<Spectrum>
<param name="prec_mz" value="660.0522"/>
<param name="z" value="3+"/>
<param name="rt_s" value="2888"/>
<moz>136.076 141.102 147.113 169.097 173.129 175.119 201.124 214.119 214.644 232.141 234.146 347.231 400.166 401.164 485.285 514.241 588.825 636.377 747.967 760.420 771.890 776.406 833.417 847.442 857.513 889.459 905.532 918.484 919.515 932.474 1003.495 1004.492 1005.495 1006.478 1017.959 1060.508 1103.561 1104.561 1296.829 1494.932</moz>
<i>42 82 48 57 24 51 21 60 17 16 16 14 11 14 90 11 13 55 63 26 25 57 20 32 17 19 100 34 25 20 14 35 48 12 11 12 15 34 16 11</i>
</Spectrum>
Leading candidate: APPSMPTPSSLKKPLVLSK - 0.90
Modified residues: none | Chemical formula: C90H156N22O25S | Calculated monoisotopic mass: 1977.1333 Da | Bonds covered: 7 of 18 | Protein match: SURP and G-patch domain-containing protein 1 (Sugp1, Q8CH02) | Position in protein: 108-126 | Organism: Mus musculus | Residues whose order the peaks leave open: P3-M5, P6-T7, P8-V16
Assigned peaks:
147.11: y1
234.15: y2
347.23: y3
1296.83: y12
1494.93: y14
747.97: y14++
905.53: y17++
636.38: y18+++
169.10: b2
141.10: a2

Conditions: Source species: Mus musculus. The sample: material: nuclear extract; extract: GFP-trap immunoprecipitate. The digesting enzyme was trypsin. Mass spectrometer: Q Exactive HF-X. Fragmentation method: HCD.